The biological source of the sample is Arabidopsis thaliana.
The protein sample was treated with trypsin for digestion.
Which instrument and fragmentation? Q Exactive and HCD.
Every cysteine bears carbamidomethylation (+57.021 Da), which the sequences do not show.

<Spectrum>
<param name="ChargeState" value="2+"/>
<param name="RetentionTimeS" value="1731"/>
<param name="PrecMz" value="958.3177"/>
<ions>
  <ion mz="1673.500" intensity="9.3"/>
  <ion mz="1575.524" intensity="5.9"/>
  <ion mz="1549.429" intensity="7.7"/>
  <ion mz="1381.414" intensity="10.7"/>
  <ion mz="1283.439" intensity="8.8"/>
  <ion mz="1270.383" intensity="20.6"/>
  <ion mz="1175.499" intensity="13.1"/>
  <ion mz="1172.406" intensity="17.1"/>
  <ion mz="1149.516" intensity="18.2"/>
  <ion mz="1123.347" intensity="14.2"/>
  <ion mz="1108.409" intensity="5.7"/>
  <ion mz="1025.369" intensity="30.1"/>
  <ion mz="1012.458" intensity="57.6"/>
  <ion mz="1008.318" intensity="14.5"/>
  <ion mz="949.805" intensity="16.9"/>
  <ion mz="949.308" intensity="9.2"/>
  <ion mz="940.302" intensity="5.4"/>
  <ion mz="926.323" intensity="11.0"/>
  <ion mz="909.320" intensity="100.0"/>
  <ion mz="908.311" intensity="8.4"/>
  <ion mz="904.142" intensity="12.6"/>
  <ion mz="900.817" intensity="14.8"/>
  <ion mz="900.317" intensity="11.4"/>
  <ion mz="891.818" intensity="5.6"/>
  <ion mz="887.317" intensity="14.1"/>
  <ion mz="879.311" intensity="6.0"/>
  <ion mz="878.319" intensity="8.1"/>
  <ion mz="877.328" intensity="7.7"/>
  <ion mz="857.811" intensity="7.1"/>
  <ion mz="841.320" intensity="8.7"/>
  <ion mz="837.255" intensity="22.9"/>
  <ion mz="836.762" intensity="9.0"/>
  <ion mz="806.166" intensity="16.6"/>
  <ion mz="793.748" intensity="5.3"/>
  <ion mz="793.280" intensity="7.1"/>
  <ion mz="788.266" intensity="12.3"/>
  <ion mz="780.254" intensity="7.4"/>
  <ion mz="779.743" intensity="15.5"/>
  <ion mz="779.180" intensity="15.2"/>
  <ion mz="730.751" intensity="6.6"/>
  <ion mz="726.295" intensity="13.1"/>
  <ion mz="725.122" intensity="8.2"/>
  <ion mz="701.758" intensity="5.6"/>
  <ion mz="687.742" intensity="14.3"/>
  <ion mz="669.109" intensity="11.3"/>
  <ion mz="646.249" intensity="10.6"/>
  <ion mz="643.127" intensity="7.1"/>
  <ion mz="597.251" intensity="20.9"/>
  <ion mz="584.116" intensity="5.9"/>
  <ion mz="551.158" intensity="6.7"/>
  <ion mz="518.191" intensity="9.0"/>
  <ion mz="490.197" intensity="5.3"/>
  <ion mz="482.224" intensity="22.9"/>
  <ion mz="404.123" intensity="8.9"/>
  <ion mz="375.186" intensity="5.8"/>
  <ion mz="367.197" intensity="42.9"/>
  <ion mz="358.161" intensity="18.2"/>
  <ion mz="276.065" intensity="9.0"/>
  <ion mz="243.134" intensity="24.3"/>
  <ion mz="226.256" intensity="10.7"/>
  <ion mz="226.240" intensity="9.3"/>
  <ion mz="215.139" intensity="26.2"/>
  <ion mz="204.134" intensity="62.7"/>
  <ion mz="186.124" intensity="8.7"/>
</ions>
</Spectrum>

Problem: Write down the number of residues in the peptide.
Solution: The peptide has 15 residues.

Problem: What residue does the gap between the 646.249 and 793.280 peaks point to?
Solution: The difference is 147.031, which corresponds to methionine (M) with oxidation, residue mass 147.035.

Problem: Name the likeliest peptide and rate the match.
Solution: LEDCQM(ox)DS(ph)DEDDYGK
Match confidence: high

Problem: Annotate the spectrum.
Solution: 909.320 precursor-H3PO4^2, 204.134 y2, 367.197 y3, 1025.369 y9-H3PO4, 215.139 a2, 243.134 b2, 482.224 y4, 837.255 y13^2, 597.251 y5, 1270.383 y10, 358.161 b3, 1172.406 y10-H3PO4, 949.805 precursor-NH3^2, 779.743 y12^2, 1008.318 y8, 1123.347 y9, 726.295 y6, 788.266 y13-H3PO4^2, 1381.414 y11-NH3, 646.249 b5, 1673.500 y13, 949.308 precursor-H2O^2, 276.065 internal DC, 518.191 b4, 404.123 internal DCQ, 186.124 y2-H2O, 841.320 y7, 908.311 b7, 1549.429 b12, 793.280 b6, 551.158 internal DCQM(ox), 730.751 y12-H3PO4^2, 1575.524 y13-H3PO4, 490.197 a4

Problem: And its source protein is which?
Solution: (thale cress) hypothetical protein (AT9943_LOCUS2334, A0A7G2DX04), residues 390 to 404; the same sequence is also encoded elsewhere (other genes: 5).

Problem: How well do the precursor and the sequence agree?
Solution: The m/z calculates to 958.3159, so the error is +1.9 ppm.

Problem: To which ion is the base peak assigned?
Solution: The peak at m/z 909.320 is the ion precursor-H3PO4^2, which here means the whole peptide after loss of phosphoric acid.